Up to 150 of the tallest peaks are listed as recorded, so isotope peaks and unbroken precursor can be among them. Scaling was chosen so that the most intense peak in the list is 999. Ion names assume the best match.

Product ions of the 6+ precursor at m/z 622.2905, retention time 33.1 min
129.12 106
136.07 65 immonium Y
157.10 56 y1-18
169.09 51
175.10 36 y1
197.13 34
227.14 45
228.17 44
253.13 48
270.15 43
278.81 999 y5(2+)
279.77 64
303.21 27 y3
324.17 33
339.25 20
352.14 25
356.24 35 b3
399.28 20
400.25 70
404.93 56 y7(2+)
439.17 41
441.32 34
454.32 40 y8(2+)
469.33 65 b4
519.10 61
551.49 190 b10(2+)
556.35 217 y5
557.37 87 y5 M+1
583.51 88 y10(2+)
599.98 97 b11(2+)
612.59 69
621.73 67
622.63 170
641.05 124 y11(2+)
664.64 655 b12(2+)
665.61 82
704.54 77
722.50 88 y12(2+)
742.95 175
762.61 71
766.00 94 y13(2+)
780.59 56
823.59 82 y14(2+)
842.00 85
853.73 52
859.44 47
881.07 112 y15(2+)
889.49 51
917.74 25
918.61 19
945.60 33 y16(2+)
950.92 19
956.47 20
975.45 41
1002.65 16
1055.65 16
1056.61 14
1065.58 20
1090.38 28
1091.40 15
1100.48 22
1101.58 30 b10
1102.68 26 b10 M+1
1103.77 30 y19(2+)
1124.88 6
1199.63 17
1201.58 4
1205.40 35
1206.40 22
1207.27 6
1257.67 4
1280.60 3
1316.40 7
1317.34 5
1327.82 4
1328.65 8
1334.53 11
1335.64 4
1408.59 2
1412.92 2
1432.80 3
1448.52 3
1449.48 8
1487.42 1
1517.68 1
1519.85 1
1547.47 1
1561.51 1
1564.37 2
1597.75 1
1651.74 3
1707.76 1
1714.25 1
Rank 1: KVQIPVSHPDPEPVSDNEDDSYDEEVHDPRAGR
Est. probability: 0.99
Other candidates: none
PTMs: none
Theoretical neutral mass: 3727.6986 Da
Mass error: +0.2 ppm
Matched intensity: 61%
Bonds covered: 18 of 32
Protein's organism: Mus musculus

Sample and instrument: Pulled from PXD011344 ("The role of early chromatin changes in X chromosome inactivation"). The sample under study is from Mus musculus. Protease: trypsin. For these measurements the instrument was Orbitrap Fusion and fragmentation was done by HCD. Fragment masses are of low resolution, good to about 0.5 m/z.